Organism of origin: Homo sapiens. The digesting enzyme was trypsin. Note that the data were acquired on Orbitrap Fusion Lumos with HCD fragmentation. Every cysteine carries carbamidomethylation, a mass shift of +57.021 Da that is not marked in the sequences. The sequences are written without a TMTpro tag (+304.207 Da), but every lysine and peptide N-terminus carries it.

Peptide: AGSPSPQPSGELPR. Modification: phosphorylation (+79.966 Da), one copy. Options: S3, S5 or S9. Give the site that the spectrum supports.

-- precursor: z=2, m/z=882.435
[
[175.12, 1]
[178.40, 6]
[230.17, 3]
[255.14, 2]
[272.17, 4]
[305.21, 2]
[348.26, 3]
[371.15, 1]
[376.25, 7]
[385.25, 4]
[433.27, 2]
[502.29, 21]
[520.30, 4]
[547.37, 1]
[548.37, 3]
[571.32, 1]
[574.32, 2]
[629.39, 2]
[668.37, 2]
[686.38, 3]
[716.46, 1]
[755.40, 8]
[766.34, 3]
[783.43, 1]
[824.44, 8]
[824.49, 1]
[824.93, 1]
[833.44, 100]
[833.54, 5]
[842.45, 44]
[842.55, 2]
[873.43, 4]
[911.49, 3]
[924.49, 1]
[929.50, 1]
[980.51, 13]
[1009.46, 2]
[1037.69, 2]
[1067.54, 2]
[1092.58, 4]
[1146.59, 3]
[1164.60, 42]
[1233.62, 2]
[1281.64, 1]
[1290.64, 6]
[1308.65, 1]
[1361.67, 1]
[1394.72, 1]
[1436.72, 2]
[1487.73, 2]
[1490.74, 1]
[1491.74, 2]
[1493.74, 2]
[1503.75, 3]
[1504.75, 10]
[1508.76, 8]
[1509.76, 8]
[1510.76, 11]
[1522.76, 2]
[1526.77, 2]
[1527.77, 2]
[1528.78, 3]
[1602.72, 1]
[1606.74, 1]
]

The site is S3, that is, AGS(+79.97)PSPQPSGELPR. S3 accounts for y10 at 1067.54 and y11 at 1164.60, which S5 cannot do. Looking at y7 at 755.40, y9 at 980.51 and y11 at 1164.60, the match is with S3, not with S9.

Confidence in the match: 99%
Fragment annotation: 175.12 -> y1; 255.14 -> y2-NH3; 272.17 -> y2; 305.21 -> intact tag; 348.26 -> a1; 371.15 -> int. PSGE; 376.25 -> b1; 385.25 -> y3; 433.27 -> b2; 502.29 -> b3-H3PO4; 571.32 -> y5; 686.38 -> b5-H3PO4; 755.40 -> y7; 766.34 -> b5-H2O; 783.43 -> b6-H3PO4; 833.44 -> precursor-H3PO4 2+; 873.43 -> precursor-H2O 2+; 911.49 -> b7-H3PO4; 980.51 -> y9; 1009.46 -> b7; 1067.54 -> y10; 1146.59 -> y11-H2O; 1164.60 -> y11; 1233.62 -> y12-H3PO4; 1281.64 -> b11-H3PO4; 1290.64 -> y13-H3PO4; 1394.72 -> b12-H3PO4